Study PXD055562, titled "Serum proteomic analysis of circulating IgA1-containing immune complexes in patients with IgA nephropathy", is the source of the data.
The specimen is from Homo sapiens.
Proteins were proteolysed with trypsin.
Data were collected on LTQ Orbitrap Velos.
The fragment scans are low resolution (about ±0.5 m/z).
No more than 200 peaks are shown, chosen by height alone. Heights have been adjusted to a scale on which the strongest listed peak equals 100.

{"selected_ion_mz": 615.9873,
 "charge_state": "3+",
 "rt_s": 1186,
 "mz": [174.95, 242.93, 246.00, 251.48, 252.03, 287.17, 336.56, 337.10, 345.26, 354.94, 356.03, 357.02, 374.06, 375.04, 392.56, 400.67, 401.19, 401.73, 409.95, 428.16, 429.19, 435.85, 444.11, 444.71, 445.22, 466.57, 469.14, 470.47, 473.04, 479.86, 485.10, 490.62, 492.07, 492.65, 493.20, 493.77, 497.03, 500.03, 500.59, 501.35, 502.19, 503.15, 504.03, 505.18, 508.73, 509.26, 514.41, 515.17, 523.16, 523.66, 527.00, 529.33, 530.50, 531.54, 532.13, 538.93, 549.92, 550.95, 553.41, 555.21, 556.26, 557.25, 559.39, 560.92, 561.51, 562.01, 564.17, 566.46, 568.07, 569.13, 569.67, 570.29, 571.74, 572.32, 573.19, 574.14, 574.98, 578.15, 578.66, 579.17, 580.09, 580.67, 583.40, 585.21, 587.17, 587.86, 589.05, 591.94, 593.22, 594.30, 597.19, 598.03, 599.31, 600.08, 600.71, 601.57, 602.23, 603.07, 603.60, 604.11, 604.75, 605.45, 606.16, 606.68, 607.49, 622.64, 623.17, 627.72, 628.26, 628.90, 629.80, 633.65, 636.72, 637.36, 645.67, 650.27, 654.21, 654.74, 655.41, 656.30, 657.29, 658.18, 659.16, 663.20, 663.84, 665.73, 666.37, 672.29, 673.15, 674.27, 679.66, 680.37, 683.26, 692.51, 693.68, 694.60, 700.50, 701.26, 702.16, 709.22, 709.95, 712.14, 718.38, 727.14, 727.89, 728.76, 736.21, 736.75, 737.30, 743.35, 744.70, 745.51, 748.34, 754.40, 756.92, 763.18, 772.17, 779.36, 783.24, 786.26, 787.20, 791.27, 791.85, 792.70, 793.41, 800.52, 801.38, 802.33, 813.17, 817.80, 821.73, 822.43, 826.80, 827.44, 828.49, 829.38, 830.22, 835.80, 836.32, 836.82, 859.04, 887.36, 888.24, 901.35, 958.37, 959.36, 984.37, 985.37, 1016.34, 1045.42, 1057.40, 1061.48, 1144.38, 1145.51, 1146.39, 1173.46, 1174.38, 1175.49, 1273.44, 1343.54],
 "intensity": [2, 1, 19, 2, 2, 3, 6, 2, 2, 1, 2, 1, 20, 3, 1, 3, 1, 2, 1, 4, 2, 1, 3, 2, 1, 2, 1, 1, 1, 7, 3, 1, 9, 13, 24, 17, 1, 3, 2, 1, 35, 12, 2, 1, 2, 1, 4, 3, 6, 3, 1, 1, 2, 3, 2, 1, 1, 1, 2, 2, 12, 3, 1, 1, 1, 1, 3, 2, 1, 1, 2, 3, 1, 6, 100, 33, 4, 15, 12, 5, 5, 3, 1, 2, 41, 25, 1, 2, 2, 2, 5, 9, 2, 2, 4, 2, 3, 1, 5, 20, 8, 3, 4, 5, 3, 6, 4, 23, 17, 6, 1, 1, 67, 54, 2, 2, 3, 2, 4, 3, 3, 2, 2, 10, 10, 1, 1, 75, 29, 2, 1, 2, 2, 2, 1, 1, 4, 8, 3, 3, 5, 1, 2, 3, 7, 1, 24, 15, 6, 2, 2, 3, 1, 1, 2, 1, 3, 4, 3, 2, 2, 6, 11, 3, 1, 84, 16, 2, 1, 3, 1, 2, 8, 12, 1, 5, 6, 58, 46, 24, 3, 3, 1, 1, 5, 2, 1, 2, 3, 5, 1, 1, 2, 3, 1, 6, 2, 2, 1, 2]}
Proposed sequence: unidentified
Precursor neutral mass: 1844.940 Da